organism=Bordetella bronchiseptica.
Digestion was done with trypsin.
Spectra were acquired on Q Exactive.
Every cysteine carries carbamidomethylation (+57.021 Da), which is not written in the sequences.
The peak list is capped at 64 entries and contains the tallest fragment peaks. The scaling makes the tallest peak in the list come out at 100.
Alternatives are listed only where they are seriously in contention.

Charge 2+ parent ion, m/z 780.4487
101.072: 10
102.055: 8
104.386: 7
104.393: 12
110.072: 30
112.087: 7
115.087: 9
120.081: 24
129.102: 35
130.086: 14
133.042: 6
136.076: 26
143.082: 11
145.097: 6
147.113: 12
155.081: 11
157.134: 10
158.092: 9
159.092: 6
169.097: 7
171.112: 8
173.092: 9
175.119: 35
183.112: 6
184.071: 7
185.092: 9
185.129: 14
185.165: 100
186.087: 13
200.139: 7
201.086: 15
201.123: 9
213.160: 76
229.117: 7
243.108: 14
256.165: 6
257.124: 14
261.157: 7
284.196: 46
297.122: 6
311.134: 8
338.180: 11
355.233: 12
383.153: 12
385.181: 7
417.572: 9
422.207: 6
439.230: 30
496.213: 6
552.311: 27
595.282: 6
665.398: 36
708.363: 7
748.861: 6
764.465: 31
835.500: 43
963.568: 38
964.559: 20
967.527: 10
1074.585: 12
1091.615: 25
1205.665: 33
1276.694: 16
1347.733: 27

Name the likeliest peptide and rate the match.
1) VIAANQQAVLLTYR [0.99]

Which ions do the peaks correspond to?
175.119 is y1 +R, 338.180 is y2 +Y, 439.230 is y3 +T, 552.311 is y4 +L, 665.398 is y5 +L, 764.465 is y6 +V, 835.500 is y7 +A, 963.568 is y8 +Q, 1091.615 is y9 +Q, 1205.665 is y10 +N, 1276.694 is y11 +A, 1347.733 is y12 +A, 213.160 is b2 +VI, 284.196 is b3 +A, 355.233 is b4 +A, 158.092 is y1-NH3, 422.207 is y3-NH3, 1074.585 is y9-NH3, 708.363 is b7-NH3, 185.165 is a2, 115.087 is int(AA-CO), 143.082 is int(AA), 157.134 is int(IA-CO), 171.112 is int(AV), 185.129 is int(IA), 186.087 is int(AN), 243.108 is int(NQ), 256.165 is int(IAA), 257.124 is int(QQ), 385.181 is int(AANQ), 101.072 is Imm-Q, 112.087 is Imm-R-NH3, 136.076 is Imm-Y